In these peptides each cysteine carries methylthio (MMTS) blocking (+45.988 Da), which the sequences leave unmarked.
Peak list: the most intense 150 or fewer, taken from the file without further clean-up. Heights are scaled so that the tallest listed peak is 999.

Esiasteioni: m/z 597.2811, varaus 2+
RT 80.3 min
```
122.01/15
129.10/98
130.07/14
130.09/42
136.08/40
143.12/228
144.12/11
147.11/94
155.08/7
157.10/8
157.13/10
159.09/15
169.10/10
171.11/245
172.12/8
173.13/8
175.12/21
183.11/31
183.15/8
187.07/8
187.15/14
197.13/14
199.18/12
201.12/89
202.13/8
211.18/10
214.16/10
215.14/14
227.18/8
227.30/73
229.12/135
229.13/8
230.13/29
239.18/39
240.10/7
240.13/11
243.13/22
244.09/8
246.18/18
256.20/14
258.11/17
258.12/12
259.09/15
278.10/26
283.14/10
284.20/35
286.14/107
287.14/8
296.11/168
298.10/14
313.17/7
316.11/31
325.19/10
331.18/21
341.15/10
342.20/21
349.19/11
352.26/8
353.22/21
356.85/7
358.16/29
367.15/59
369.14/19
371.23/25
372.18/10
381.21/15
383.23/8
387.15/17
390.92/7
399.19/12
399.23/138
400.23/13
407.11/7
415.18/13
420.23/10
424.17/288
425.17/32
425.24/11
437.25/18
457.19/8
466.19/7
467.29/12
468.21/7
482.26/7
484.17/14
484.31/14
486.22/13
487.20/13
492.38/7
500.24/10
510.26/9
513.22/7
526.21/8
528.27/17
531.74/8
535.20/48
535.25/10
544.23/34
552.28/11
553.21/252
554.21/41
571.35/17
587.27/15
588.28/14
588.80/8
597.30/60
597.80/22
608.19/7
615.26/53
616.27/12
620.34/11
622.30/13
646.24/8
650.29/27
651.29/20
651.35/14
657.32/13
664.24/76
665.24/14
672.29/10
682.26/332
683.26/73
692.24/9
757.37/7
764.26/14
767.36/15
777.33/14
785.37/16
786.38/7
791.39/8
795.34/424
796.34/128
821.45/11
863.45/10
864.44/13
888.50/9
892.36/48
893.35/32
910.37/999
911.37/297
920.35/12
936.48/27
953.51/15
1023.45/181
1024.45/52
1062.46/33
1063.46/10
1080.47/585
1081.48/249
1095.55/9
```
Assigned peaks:
| m/z | ion |
|---|---|
| 147.11 | y1 +K |
| 296.11 | y2 +C |
| 367.15 | y3 +A |
| 424.17 | y4 +G |
| 553.21 | y5 +E |
| 682.26 | y6 +E |
| 795.34 | y7 +L |
| 910.37 | y8 +D |
| 1023.45 | y9 +I |
| 1080.47 | y10 +G |
| 171.11 | b2 +LG |
| 284.20 | b3 +I |
| 399.23 | b4 +D |
| 129.10 | y1-H2O |
| 130.09 | y1-NH3 |
| 278.10 | y2-H2O |
| 535.20 | y5-H2O |
| 664.24 | y6-H2O |
| 777.33 | y7-H2O |
| 892.36 | y8-H2O |
| 893.35 | y8-NH3 |
| 1062.46 | y10-H2O |
| 531.74 | y10-H2O^2 |
| 381.21 | b4-H2O |
| 143.12 | a2 |
| 256.20 | a3 |
| 371.23 | a4 |
| 187.07 | EG internal |
| 201.12 | ID-CO internal |
| 215.14 | LE-CO internal |
| 229.12 | ID internal |
| 240.10 | EGA-H2O internal |
| 243.13 | LE internal |
| 258.11 | EGA internal |
| 259.09 | EE internal |
| 286.14 | GID internal |
| 298.10 | EEG-H2O internal |
| 316.11 | EEG internal |
| 342.20 | IDL internal |
| 358.16 | DLE internal |
| 372.18 | LEE internal |
| 387.15 | EEGA internal |
| 407.11 | EGAC internal |
| 487.20 | DLEE internal |
| 144.12 | a2 13C |
| 172.12 | b2 13C |
| 202.13 | ID-CO internal 13C |
| 287.14 | GID internal 13C |
| 400.23 | b4 13C |
| 425.17 | y4 13C |
| 554.21 | y5 13C |
| 665.24 | y6-H2O 13C |
| 683.26 | y6 13C |
| 796.34 | y7 13C |
| 911.37 | y8 13C |
| 1024.45 | y9 13C |
| 1063.46 | y10-H2O 13C |
| 1081.48 | y10 13C |
Rank 1: LGIDLEEGACK
Estimated confidence: 0.99
Modified residues: only the fixed ones
Elemental formula: C49H84N12O18S2
Calculated mass: 1192.5468 Da
Mass error: +0.7 ppm
Matched intensity: 82%
Species: Arabidopsis thaliana
Residues the ladder does not order: none

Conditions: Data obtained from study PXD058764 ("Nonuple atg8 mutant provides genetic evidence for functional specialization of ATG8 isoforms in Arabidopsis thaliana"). Sample: Arabidopsis thaliana. Sample conditions: strain: Col-0; material: seedlings, 7-day-old; extract: streptavidin pull-down of biotinylated proteins, on-bead trypsin digest. Enzyme: trypsin. These are HCD spectra acquired on Orbitrap Exploris 480.